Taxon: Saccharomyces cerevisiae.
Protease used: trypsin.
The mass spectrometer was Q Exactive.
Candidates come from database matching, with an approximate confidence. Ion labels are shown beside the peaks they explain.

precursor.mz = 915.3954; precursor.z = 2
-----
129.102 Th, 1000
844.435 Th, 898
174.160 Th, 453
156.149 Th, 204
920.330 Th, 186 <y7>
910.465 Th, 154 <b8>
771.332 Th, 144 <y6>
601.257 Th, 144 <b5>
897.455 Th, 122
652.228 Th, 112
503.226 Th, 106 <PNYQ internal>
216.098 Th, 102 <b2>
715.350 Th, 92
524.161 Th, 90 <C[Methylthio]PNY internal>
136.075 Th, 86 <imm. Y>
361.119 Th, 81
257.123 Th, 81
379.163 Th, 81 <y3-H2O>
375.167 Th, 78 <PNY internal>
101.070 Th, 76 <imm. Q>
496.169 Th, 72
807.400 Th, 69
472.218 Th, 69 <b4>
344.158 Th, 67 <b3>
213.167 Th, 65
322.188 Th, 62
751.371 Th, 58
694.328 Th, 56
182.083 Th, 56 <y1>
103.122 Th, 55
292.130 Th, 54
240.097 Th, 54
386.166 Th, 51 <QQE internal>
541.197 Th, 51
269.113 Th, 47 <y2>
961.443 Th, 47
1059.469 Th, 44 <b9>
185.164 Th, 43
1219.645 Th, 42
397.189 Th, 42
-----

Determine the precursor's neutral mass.
Computed: 1828.776 Da. Method: (m/z − 1.00728) × 2.

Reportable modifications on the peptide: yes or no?
Yes. Reportable: methylthio (MMTS) blocking on C9.

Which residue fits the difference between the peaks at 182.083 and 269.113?
A difference of 87.030 is observed; it matches serine (S), residue mass 87.032.

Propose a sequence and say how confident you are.
SQQQEPLVC[Methylthio]PNYQSY (confident)